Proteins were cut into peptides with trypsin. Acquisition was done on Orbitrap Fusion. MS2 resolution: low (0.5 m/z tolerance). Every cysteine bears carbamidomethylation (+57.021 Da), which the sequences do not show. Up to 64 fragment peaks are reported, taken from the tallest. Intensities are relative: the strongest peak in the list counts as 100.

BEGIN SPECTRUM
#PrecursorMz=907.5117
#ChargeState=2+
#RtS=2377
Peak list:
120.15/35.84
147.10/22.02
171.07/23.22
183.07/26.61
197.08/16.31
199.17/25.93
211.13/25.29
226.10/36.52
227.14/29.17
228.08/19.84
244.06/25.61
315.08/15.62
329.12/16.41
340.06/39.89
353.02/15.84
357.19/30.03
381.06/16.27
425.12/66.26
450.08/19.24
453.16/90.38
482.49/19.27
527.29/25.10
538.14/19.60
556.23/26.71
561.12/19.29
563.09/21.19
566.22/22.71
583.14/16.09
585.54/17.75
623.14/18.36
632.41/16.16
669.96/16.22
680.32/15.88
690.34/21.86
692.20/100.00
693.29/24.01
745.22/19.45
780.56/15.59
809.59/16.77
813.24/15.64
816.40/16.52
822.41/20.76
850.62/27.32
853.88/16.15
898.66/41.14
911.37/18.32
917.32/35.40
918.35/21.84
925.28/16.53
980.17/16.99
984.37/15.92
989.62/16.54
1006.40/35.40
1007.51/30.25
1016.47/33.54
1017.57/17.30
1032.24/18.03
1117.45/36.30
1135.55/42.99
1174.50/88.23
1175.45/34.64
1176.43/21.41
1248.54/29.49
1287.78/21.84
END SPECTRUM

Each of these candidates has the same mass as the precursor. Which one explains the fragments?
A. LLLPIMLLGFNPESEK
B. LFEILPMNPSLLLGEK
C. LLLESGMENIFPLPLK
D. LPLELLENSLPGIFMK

D

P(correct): 0.98
Interpreted peaks:
- y6+, 692.20
- b4+, 453.16
- y3+, 425.12
- y10+, 1135.55
- prec-H2O++, 898.66
- Imm-F, 120.15
- y9+, 1006.40
- y11+, 1248.54
- a2+, 183.07
- b2+, 211.13
- y6+ M+1, 693.29
- b5+, 566.22
- y1+, 147.10
- y4+, 538.14